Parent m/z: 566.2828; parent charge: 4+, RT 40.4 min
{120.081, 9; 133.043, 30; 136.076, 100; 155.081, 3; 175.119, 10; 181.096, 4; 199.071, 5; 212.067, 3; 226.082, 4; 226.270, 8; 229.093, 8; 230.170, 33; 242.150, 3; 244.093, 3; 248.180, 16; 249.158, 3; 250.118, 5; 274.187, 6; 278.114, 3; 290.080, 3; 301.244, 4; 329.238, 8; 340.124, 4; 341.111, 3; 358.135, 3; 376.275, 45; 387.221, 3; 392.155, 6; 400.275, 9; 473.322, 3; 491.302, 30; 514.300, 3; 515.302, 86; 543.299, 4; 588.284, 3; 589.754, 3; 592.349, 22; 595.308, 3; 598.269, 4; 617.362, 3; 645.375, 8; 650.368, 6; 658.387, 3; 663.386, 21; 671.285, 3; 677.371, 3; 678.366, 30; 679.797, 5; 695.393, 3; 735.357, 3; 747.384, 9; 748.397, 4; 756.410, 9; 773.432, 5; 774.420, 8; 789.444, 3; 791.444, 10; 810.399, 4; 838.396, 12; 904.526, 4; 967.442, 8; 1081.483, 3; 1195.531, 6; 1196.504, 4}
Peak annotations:
136.076	imm. Y
515.302	b_3
376.275	y_1
230.170	tag ion
133.043	imm. C(cam)
678.366	b_4
491.302	y_2
592.349	y_3
663.386	y_4
838.396	b_5
791.444	y_5
400.275	b_2
329.238	b_1
229.093	internal-NN
774.420	y_5-NH3
967.442	b_6
645.375	y_4-H2O
1195.531	b_8
392.155	internal-NNY
650.368	a_4
250.118	internal-NY-CO
773.432	y_5-H2O
810.399	a_5
340.124	internal-ENN-H2O
301.244	a_1
226.082	internal-EN-H2O
904.526	y_6
290.080	internal-C(+57.02)E
244.093	internal-EN
387.221	y_5-H2O++
1081.483	b_7
358.135	internal-ENN
242.150	internal-IQ
278.114	internal-NY
Shortlist:
1. (+229.16)-VADYC(+57.02)ENNYIQATDK(+229.16) [firm, 99%]
Precursor mass error: -0.8 ppm; Bonds covered: 14 of 14; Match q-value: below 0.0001; Measured neutral mass: 2261.102 Da

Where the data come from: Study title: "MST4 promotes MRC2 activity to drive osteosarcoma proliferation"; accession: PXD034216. Organism: Homo sapiens. Conditions of this sample: strain: SaOS-2; material: osteosarcoma cells; tmt mix: MST4 overexpression and empty vector control, three replicates each. Digestion was done with trypsin. The fragmentation method was HCD, and the measurements were made on Orbitrap Fusion.